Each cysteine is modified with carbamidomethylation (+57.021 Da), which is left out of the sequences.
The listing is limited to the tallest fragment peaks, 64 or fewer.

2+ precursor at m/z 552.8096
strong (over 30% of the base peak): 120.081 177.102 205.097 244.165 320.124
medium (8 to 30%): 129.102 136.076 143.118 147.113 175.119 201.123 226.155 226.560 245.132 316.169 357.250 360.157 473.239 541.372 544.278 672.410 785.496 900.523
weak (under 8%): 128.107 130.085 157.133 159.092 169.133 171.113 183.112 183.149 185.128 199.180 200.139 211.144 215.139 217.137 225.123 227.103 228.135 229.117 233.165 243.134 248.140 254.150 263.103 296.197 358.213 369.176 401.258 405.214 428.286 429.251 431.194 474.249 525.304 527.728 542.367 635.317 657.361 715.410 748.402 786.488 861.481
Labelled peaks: 147.113 is y1 | 244.165 is y2 | 357.250 is y3 | 428.286 is y4 | 541.372 is y5 | 672.410 is y6 | 785.496 is y7 | 900.523 is y8 | 205.097 is b2 | 320.124 is b3 | 129.102 is y1-H2O | 130.085 is y1-NH3 | 226.155 is y2-H2O | 177.102 is a2 | 157.133 is int LA-CO | 183.149 is int LP-CO | 185.128 is int LA | 201.123 is int DI-CO | 211.144 is int LP | 217.137 is int IM-CO | 229.117 is int DI | 245.132 is int IM | 263.103 is int FD | 316.169 is int MLA | 358.213 is int IML | 360.157 is int DIM | 429.251 is int IMLA | 120.081 is imm(F)
Assignment: GFDIMLALPK 0.99
Modified residues: none
Formula: C52H85N11O13S
Theoretical neutral mass: 1103.6049 Da
Precursor error: -0.2 ppm
Organism: Fervidobacterium pennivorans
Residues whose order the peaks leave open: G1-F2

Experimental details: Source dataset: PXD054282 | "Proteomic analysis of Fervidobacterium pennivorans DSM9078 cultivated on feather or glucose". Sample origin: Fervidobacterium pennivorans DSM 9078. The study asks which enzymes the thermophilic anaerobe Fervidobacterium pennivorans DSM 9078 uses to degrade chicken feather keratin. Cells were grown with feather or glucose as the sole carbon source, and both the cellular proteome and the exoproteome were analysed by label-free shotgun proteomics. The digestion used trypsin. MS/MS acquired on Orbitrap Exploris 480.